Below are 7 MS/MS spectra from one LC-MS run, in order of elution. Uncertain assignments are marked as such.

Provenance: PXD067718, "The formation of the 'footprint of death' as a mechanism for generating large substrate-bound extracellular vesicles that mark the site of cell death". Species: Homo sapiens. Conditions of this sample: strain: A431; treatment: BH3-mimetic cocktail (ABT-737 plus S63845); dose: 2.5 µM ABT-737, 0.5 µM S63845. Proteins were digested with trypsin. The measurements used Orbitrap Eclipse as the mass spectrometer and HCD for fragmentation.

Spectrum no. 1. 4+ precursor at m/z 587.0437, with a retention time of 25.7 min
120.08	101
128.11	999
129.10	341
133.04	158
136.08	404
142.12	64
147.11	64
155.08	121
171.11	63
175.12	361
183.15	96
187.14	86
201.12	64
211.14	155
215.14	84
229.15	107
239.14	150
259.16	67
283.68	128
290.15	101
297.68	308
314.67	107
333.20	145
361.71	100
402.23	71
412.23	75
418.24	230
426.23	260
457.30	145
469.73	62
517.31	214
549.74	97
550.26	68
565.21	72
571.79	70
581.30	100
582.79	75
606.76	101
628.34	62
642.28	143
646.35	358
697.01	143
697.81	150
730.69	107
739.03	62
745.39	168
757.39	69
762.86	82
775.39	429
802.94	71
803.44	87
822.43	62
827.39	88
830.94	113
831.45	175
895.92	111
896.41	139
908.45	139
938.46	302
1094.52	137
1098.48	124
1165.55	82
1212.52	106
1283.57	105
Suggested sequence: [+42.0106]-LTGIKHELQANC[+57.0215]YEEVKDR
Confidence in the match: 85%
Next best: none
PTMs: acetylation on the N-terminus and carbamidomethylation on C12
Matched peaks: y1+ = 175.12, y2+ = 290.15, y3+ = 418.24, y4+ = 517.31, y4++ = 259.16, y5+ = 646.35, y6+ = 775.39, y7+ = 938.46, y7++ = 469.73, y8+ = 1098.48, y8++ = 549.74, y9+ = 1212.52, y9++ = 606.76, y10+ = 1283.57, y10++ = 642.28, y12++ = 762.86, y13++ = 827.39, y14++ = 895.92, y17+++ = 697.01, y18+++ = 730.69, y5-H2O+ = 628.34, y5-H2O++ = 314.67, y6-H2O+ = 757.39, y11-NH3++ = 697.81, b2-H2O+ = 239.14, b7-H2O+ = 803.44, b7-H2O++ = 402.23, a1+ = 128.11, a2+ = 229.15, prec-NH3++++ = 582.79, int. GI = 171.11, immonium C(cam) = 133.04, immonium Y = 136.08

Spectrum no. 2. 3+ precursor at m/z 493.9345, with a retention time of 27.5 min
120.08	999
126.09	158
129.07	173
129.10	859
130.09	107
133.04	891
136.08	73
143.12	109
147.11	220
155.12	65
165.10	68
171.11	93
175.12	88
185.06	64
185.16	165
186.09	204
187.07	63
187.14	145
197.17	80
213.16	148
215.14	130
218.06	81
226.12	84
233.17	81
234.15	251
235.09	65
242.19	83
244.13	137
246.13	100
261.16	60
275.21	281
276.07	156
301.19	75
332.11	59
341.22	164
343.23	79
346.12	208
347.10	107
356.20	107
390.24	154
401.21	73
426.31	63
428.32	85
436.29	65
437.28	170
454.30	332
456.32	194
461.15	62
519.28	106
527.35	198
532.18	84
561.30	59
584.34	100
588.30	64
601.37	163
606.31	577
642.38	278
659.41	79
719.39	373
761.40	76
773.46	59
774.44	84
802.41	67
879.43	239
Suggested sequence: [+42.0106]-KAVLFC[+57.0215]LSEDKK
Confidence in the match: 90%
Next best: none
PTMs: acetylation on the N-terminus and carbamidomethylation on C6
Matched peaks: y1+ = 147.11, y2+ = 275.21, y3+ = 390.24, y4+ = 519.28, y5+ = 606.31, y6+ = 719.39, y7+ = 879.43, b1+ = 171.11, b3+ = 341.22, b4+ = 454.30, b5+ = 601.37, b5++ = 301.19, b6+ = 761.40, y1-H2O+ = 129.10, y1-NH3+ = 130.09, y5-H2O+ = 588.30, b4-H2O+ = 436.29, b4-NH3+ = 437.28, b5-NH3+ = 584.34, a1+ = 143.12, a4+ = 426.31, int. VL-CO = 185.16, int. VL = 213.16, int. LF-CO = 233.17, int. DK = 244.13, int. LF = 261.16, int. SED = 332.11, immonium F = 120.08, immonium C(cam) = 133.04

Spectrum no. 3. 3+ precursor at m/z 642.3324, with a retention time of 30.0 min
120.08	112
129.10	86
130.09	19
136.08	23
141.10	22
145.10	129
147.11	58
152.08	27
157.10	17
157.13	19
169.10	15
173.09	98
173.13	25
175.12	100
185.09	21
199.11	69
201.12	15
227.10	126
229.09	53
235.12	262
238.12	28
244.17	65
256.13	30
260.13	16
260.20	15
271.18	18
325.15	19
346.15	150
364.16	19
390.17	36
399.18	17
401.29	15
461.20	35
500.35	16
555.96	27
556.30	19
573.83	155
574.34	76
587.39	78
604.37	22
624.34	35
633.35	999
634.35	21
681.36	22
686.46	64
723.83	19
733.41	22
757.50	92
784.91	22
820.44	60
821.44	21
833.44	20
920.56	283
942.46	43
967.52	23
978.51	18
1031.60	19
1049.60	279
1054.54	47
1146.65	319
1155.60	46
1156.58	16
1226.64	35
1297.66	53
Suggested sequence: TASPASIAATSFSEDTLKK
Confidence in the match: 99%
Next best: none
PTMs: none | Specificity: one end was not made by the enzyme
Matched peaks: y1+ = 147.11, y5+ = 604.37, y6+ = 733.41, y7+ = 820.44, y8+ = 967.52, y9+ = 1054.54, y10+ = 1155.60, y11+ = 1226.64, y12+ = 1297.66, y15++ = 784.91, y16++ = 833.44, y16+++ = 555.96, b2+ = 173.09, b3+ = 260.13, y1-H2O+ = 129.10, y1-NH3+ = 130.09, b8-H2O+ = 681.36, a2+ = 145.10, immonium F = 120.08

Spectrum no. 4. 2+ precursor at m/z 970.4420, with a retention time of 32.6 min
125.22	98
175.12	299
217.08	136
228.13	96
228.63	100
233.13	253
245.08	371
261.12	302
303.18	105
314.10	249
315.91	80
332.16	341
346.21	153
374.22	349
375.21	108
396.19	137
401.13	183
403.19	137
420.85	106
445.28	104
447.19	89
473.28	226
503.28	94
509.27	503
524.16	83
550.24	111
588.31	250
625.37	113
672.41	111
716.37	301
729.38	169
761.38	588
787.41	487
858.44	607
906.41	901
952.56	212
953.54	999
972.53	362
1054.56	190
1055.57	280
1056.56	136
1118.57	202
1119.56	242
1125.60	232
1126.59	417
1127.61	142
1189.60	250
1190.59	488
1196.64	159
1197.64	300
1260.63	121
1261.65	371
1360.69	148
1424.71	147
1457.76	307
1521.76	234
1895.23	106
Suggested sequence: no peptide assigned

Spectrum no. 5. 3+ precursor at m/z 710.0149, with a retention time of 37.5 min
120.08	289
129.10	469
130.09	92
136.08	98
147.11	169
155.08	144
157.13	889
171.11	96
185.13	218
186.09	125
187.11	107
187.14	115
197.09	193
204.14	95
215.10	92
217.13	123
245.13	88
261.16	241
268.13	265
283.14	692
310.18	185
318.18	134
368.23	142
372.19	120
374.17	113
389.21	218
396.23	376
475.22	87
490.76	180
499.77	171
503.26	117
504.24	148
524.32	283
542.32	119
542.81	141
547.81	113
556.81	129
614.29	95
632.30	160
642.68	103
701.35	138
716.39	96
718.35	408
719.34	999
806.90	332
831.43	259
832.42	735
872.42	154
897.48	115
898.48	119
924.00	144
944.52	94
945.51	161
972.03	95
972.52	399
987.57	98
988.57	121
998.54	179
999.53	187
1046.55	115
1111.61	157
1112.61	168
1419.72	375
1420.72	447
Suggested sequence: [+42.0106]-ATAVMPDGQFKDISLSDYK
Confidence in the match: 35%
Next best: none
Matched peaks: y1+ = 147.11, y2+ = 310.18, y14++ = 806.90, y15++ = 872.42, b2+ = 215.10, y1-H2O+ = 129.10, y1-NH3+ = 130.09, b2-H2O+ = 197.09, b3-H2O+ = 268.13, a2+ = 187.11, immonium F = 120.08, immonium Y = 136.08

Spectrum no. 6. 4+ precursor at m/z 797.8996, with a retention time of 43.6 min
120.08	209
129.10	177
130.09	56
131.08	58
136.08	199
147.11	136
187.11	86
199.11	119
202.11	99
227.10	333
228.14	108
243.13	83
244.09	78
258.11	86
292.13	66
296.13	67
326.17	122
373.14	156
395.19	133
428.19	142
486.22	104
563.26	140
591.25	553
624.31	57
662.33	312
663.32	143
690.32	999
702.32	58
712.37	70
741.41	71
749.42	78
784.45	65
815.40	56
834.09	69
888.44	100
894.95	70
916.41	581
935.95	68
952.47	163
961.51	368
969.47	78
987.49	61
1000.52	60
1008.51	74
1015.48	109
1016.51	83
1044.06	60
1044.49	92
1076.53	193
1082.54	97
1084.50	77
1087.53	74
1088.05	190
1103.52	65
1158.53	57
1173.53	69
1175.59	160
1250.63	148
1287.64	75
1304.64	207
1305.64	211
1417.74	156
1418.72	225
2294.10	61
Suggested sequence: [+42.0106]-RDNYVPEVSALDQEIIEVDPDTKEMLK
Confidence in the match: 80%
Next best: none
Matched peaks: y1+ = 147.11, y6+ = 749.42, y8+ = 961.51, y9+ = 1076.53, y10+ = 1175.59, y11+ = 1304.64, y12+ = 1417.74, y17++ = 1008.51, y19++ = 1087.53, b3+ = 428.19, b4+ = 591.25, b4++ = 296.13, b5+ = 690.32, b7+ = 916.41, b8+ = 1015.48, b10+ = 1173.53, y1-H2O+ = 129.10, y1-NH3+ = 130.09, y11-NH3+ = 1287.64, b9-H2O+ = 1084.50, a4+ = 563.26, a5+ = 662.33, int. VS = 187.11, int. PE-CO = 199.11, int. PE = 227.10, int. EI = 243.13, int. DQ = 244.09, int. QE = 258.11, int. VPE = 326.17, int. DQE = 373.14, int. LDQE = 486.22, immonium Y = 136.08, y11+ 13C = 1305.64

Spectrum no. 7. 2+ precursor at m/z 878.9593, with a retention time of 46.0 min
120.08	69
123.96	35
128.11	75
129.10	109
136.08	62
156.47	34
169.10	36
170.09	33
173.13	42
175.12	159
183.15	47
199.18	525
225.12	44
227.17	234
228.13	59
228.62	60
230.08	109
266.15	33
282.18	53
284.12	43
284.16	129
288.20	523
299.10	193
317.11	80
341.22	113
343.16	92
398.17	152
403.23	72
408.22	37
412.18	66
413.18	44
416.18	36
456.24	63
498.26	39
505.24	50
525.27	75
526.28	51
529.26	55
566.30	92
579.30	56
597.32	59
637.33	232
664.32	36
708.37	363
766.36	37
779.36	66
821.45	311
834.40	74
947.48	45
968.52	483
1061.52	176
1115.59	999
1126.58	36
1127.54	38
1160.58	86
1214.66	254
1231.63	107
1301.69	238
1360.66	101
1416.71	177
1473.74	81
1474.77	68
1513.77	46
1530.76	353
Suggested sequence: LINDSVFFLAAYDLR
Confidence in the match: 90%
Next best: none
PTMs: none
Matched peaks: y1+ = 175.12, y2+ = 288.20, y3+ = 403.23, y4+ = 566.30, y5+ = 637.33, y6+ = 708.37, y7+ = 821.45, y8+ = 968.52, y9+ = 1115.59, y10+ = 1214.66, y11+ = 1301.69, y12+ = 1416.71, y13+ = 1530.76, b2+ = 227.17, b3+ = 341.22, b4+ = 456.24, b5-H2O+ = 525.27, a2+ = 199.18, int. IN = 228.13, int. ND = 230.08, int. NDS-H2O = 299.10, int. NDS = 317.11, int. IND = 343.16, int. NDSV = 416.18, immonium F = 120.08, immonium Y = 136.08